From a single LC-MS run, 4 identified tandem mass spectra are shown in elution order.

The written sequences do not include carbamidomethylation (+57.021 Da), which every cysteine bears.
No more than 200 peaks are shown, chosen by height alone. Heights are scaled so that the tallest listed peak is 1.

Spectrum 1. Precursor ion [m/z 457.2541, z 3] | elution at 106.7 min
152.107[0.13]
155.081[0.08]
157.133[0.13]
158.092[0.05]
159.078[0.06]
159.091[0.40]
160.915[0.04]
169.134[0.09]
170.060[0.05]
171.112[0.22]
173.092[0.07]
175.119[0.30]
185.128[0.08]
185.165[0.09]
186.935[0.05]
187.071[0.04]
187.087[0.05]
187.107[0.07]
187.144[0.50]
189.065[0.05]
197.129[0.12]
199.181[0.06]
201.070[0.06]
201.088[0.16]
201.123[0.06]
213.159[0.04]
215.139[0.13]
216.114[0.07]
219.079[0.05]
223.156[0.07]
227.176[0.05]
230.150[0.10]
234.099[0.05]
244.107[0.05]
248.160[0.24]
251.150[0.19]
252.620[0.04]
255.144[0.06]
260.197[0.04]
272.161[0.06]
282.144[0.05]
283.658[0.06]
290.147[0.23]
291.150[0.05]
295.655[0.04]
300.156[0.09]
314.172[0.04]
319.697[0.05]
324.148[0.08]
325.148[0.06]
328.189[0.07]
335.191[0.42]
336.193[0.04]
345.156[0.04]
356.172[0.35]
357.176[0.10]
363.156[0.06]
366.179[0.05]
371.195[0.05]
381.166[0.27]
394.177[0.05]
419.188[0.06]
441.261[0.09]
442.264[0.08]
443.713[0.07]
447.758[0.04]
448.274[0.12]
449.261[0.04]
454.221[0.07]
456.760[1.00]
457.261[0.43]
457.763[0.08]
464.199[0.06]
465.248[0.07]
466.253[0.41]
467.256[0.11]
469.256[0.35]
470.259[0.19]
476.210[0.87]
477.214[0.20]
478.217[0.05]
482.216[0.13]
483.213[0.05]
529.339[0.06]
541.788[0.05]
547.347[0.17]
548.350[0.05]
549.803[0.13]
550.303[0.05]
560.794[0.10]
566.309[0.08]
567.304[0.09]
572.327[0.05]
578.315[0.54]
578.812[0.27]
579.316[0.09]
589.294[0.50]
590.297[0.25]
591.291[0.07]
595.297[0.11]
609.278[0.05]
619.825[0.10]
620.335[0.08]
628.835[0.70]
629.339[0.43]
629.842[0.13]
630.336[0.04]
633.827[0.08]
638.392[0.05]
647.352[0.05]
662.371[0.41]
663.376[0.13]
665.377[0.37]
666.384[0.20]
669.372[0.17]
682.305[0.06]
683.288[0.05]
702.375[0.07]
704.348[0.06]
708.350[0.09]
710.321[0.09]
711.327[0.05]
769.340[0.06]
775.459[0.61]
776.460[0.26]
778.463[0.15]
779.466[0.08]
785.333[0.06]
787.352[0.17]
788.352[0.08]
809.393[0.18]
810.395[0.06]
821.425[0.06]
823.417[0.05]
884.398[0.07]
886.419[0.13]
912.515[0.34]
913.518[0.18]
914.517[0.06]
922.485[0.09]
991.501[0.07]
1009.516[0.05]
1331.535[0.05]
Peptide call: LTGWHIDVLSTK, probability 0.99
Share of listed intensity explained: 39%; Backbone bonds with an ion: 10 of 11; Measured neutral mass: 1368.740 Da; Order taken from the database: T11-K12
Fragment matches:
  159.091 W immonium
  187.144 a2
  197.129 b2-18
  215.139 b2
  230.150 y2-18
  248.160 y2
  272.161 b3
  328.189 internal-IDV
  335.191 y3
  336.193 y3 M+1
  345.156 internal-TGW
  366.179 internal-HID
  381.166 internal-GWH
  447.758 y8-18^2+
  448.274 y4
  465.248 internal-HIDV
  482.216 internal-TGWH
  529.339 y5-18
  547.347 y5
  548.350 y5 M+1
  549.803 y9^2+
  550.303 y9^2+ M+1
  567.304 a5
  578.315 y10^2+
  578.812 y10^2+ M+1
  579.316 y10^2+ M+2
  595.297 b5
  619.825 y11-18^2+
  628.835 y11^2+
  629.339 y11^2+ M+1
  629.842 y11^2+ M+2
  662.371 y6
  663.376 y6 M+1
  775.459 y7
  776.460 y7 M+1
  823.417 b7
  912.515 y8
  913.518 y8 M+1
  914.517 y8 M+2
  922.485 b8

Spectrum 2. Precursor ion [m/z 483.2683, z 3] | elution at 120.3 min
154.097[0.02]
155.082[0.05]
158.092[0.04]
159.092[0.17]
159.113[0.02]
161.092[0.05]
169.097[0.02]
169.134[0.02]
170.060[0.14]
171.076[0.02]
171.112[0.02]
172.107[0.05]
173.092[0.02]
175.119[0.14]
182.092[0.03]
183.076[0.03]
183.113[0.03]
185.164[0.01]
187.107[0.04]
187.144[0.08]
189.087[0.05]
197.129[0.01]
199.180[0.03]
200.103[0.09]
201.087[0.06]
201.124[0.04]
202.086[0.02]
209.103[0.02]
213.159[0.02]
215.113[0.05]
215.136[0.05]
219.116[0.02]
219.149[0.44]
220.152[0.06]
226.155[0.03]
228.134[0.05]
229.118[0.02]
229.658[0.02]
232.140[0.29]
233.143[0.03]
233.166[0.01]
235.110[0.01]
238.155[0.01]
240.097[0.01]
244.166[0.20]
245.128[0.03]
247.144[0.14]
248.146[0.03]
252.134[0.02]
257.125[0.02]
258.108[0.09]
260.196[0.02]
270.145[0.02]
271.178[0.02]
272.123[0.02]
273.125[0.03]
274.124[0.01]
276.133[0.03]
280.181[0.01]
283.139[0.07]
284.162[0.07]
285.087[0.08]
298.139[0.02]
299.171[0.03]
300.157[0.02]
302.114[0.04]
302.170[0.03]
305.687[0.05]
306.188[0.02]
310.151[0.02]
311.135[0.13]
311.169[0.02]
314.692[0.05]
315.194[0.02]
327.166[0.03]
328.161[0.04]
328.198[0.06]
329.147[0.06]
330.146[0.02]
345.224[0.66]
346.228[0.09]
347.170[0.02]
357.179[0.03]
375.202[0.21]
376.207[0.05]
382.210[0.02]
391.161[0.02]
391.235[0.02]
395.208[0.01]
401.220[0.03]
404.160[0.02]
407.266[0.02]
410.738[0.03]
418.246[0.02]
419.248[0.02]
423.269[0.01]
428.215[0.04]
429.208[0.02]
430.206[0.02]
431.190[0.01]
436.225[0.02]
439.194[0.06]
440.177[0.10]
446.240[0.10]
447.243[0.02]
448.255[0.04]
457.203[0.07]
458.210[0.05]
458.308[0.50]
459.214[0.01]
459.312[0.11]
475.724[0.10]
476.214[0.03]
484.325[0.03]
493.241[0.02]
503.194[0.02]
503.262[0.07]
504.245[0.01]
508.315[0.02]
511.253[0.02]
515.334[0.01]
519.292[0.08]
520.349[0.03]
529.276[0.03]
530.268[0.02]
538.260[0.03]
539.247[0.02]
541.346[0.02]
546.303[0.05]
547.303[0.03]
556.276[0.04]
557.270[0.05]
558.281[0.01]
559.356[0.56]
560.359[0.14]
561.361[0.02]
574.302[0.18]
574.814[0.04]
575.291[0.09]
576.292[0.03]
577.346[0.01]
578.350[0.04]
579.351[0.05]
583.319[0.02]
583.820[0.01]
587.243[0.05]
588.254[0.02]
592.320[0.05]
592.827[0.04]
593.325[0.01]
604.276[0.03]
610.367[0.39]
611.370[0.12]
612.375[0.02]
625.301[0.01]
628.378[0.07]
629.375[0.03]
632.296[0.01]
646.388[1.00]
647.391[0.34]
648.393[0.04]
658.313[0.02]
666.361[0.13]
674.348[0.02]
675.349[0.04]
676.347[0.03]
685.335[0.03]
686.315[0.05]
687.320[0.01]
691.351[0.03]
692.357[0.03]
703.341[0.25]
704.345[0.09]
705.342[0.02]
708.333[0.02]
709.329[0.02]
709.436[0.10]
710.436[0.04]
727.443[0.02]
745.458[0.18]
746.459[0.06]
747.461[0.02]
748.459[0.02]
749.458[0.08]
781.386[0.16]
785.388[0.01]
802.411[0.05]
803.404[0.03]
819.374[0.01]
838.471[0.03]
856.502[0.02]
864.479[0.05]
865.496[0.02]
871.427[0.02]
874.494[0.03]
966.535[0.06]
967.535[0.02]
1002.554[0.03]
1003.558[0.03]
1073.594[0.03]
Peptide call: FVQAGAEVSTLLGR, probability 0.99
Share of listed intensity explained: 62%; Backbone bonds with an ion: 12 of 13; Measured neutral mass: 1446.783 Da; Order taken from the database: F1-V2
Fragment matches:
  158.092 y1-17
  159.113 internal-VS-28
  161.092 internal-ST-28
  169.097 internal-VS-18
  171.076 internal-ST-18
  171.112 internal-LG
  172.107 internal-QA-28
  173.092 internal-AE-28
  175.119 y1
  183.076 internal-AE-18
  187.107 internal-VS
  189.087 internal-ST
  200.103 internal-QA
  201.087 internal-AE
  201.124 internal-EV-28
  215.113 y2-17
  219.149 a2
  220.152 a2 M+1
  228.134 internal-VQ
  229.118 internal-EV
  229.658 y4^2+
  232.140 y2
  233.143 y2 M+1
  240.097 internal-GAE-18
  247.144 b2
  248.146 b2 M+1
  257.125 internal-QAG
  258.108 internal-GAE
  271.178 y5-18^2+
  280.181 y5^2+
  284.162 internal-STL-18
  299.171 internal-VQA
  300.157 internal-AEV
  302.170 internal-STL
  314.692 y6-18^2+
  315.194 y6-18^2+ M+1
  328.161 internal-QAGA
  328.198 y3-17
  329.147 internal-AGAE
  345.224 y3
  346.228 y3 M+1
  357.179 internal-GAEV
  375.202 b3
  376.207 b3 M+1
  401.220 y12^3+
  418.246 a4
  446.240 b4
  447.243 b4 M+1
  458.308 y4
  459.312 y4 M+1
  503.262 b5
  541.346 y5-18
  546.303 a6
  547.303 a6 M+1
  557.270 b6-17
  559.356 y5
  560.359 y5 M+1
  561.361 y5 M+2
  574.302 b6
  592.320 y12-18^2+
  592.827 y12-18^2+ M+1
  593.325 y12-18^2+ M+2
  628.378 y6-18
  646.388 y6
  647.391 y6 M+1
  648.393 y6 M+2
  675.349 a7
  676.347 a7 M+1
  685.335 b7-18
  686.315 b7-17
  687.320 b7-17 M+1
  703.341 b7
  704.345 b7 M+1
  705.342 b7 M+2
  727.443 y7-18
  745.458 y7
  746.459 y7 M+1
  747.461 y7 M+2
  785.388 b8-17
  802.411 b8
  871.427 b9-18
  874.494 y8
  1002.554 y10
  1003.558 y10 M+1
  1073.594 y11
Another precursor seems to contribute: WDFAGFPK (2+, m/z 484.24): y2 244.166, b2 302.114, y3 391.235, y4 448.255, y5 519.292, y6 666.361, y7 781.386

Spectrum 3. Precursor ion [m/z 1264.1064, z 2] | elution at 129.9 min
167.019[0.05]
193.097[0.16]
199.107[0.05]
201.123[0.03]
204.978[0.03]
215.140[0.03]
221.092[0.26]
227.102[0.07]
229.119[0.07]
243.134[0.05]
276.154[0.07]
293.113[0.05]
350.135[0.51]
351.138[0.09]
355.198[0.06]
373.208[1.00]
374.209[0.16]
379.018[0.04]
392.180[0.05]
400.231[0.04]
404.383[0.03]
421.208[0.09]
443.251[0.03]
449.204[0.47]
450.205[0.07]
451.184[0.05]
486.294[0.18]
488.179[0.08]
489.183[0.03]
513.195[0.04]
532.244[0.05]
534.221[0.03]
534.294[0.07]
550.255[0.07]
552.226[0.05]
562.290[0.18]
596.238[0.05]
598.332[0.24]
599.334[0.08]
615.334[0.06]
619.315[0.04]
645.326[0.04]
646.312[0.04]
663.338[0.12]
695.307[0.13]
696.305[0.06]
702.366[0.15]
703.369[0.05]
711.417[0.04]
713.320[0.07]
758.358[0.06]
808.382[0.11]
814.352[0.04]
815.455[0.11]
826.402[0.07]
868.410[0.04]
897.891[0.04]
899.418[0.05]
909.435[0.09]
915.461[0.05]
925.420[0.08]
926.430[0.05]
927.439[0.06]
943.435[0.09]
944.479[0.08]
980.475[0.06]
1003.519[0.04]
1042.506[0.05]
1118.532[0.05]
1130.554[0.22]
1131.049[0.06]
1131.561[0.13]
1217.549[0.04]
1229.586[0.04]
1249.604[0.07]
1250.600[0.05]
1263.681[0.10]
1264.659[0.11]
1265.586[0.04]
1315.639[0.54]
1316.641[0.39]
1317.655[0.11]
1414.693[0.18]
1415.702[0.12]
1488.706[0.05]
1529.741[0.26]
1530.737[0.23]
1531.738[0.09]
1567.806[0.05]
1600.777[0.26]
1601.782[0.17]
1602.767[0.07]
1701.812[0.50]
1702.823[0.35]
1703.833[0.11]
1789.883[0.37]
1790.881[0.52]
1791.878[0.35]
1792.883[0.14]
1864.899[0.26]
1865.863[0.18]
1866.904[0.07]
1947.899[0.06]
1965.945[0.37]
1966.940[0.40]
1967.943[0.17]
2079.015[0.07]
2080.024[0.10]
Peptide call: GYEVITYTADVGQGEELSEIPEK, probability 0.99
Share of listed intensity explained: 70%; Backbone bonds with an ion: 18 of 22; Measured neutral mass: 2526.198 Da; Order taken from the database: G1-Y2, G12-Q13, G14-E15, E22-K23
Fragment matches:
  193.097 a2
  199.107 internal-PE-28
  201.123 internal-LS
  215.140 internal-IT
  221.092 b2
  227.102 internal-PE
  229.119 internal-EV
  243.134 internal-EL
  276.154 y2
  293.113 internal-YE
  350.135 b3
  351.138 b3 M+1
  355.198 y3-18
  373.208 y3
  374.209 y3 M+1
  392.180 internal-YEV
  421.208 a4
  443.251 internal-EVIT
  449.204 b4
  450.205 b4 M+1
  451.184 internal-YTAD
  486.294 y4
  534.294 a5
  562.290 b5
  615.334 y5
  645.326 b6-18
  663.338 b6
  702.366 y6
  703.369 y6 M+1
  808.382 b7-18
  815.455 y7
  826.402 b7
  909.435 b8-18
  927.439 b8
  944.479 y8
  980.475 b9-18
  1130.554 y10
  1131.561 y10 M+1
  1315.639 y12
  1316.641 y12 M+1
  1317.655 y12 M+2
  1414.693 y13
  1415.702 y13 M+1
  1529.741 y14
  1530.737 y14 M+1
  1531.738 y14 M+2
  1600.777 y15
  1601.782 y15 M+1
  1701.812 y16
  1702.823 y16 M+1
  1703.833 y16 M+2
  1864.899 y17
  1947.899 y18-18
  1965.945 y18
  1966.940 y18 M+1
  1967.943 y18 M+2
  2079.015 y19
  2080.024 y19 M+1

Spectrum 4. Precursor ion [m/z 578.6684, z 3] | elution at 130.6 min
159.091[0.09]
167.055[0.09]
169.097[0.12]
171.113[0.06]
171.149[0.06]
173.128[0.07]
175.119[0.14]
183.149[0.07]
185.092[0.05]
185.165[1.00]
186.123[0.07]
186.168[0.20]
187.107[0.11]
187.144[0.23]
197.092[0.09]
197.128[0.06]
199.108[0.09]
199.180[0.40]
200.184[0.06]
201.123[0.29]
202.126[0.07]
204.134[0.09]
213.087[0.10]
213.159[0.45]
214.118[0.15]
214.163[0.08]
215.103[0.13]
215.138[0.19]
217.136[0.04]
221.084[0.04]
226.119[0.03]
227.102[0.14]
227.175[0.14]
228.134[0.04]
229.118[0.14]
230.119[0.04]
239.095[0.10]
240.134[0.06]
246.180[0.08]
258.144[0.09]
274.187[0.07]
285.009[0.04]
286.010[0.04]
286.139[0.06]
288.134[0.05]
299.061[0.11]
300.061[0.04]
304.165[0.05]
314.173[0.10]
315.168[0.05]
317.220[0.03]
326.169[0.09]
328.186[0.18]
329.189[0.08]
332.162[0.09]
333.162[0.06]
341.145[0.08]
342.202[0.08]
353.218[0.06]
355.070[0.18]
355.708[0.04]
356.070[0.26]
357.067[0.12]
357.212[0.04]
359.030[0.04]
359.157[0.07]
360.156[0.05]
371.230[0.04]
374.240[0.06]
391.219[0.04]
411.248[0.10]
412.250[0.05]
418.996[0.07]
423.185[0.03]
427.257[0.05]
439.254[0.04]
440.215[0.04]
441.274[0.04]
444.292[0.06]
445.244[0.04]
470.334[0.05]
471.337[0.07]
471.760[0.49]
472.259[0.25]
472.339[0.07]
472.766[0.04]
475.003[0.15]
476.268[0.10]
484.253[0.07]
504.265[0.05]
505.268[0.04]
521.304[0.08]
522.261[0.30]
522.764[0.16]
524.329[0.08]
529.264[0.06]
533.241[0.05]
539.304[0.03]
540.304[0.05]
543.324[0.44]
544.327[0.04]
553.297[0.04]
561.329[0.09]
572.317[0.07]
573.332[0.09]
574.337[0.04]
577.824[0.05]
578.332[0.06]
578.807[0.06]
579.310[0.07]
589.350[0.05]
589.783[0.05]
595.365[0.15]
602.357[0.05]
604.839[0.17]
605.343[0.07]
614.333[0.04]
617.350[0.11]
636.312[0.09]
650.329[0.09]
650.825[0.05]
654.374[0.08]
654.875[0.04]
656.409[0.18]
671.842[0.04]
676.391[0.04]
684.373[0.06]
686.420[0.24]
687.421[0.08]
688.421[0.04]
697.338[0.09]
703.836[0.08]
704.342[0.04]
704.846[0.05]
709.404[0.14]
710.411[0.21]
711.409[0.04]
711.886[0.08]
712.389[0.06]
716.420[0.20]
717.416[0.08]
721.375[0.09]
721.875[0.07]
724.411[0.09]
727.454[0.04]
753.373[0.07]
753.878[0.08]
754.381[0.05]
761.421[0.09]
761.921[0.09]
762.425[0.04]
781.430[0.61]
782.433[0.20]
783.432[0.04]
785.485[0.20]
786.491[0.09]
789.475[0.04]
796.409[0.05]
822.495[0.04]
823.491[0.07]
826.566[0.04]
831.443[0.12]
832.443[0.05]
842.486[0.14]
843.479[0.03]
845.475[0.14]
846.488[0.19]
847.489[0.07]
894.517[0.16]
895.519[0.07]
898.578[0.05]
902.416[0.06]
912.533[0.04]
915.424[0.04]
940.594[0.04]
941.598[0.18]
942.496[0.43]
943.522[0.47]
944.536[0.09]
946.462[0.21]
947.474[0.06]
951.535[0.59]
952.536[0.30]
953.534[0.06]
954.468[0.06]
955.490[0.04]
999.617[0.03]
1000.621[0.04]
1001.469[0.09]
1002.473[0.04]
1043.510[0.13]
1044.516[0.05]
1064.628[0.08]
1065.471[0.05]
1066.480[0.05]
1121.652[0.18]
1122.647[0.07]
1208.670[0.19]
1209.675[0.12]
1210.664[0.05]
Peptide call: IVVDVSGLGLGEALHVR, probability 0.99
Share of listed intensity explained: 31%; Backbone bonds with an ion: 15 of 16; Measured neutral mass: 1732.983 Da; Order taken from the database: I1-V2
Fragment matches:
  175.119 y1
  185.165 a2
  186.168 a2 M+1
  213.159 b2
  214.163 b2 M+1
  228.134 internal-GLG
  240.134 internal-SGL-18
  258.144 internal-SGL
  274.187 y2
  314.173 internal-VVD
  315.168 internal-SGLG
  357.212 internal-VSGL
  359.157 internal-DVSG
  391.219 y7^2+
  411.248 y3
  412.250 y3 M+1
  427.257 b4
  476.268 y9^2+
  524.329 y4
  561.329 y11^2+
  595.365 y5
  604.839 y12^2+
  605.343 y12^2+ M+1
  654.374 y13^2+
  654.875 y13^2+ M+1
  711.886 y14^2+
  712.389 y14^2+ M+1
  724.411 y6
  761.421 y15^2+
  761.921 y15^2+ M+1
  762.425 y15^2+ M+2
  781.430 y7
  782.433 y7 M+1
  783.432 y7 M+2
  894.517 y8
  895.519 y8 M+1
  951.535 y9
  952.536 y9 M+1
  953.534 y9 M+2
  1064.628 y10
  1121.652 y11
  1122.647 y11 M+1
  1208.670 y12
  1209.675 y12 M+1

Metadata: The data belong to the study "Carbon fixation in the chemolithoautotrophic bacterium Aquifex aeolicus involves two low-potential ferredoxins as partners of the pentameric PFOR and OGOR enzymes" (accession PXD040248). Organism(s): Aquifex aeolicus. Shotgun proteomic profiling of the chemolithoautotrophic hyperthermophile Aquifex aeolicus grown on hydrogen, thiosulfate and CO2, to check which carbon fixation enzymes (reverse TCA cycle, putative Wood-Ljungdahl-like pathway) are produced. These two runs are duplicate total-protein extracts prepared with the S-Trap method; there is no experimental contrast. The sample: strain: VF5; material: cells; medium: SME mineral medium with thiosulfate under H2/CO2; time: late exponential phase; extract: total protein extract (5% SDS), S-Trap digestion. Digest: trypsin. Instrument = Q Exactive; fragmentation = HCD.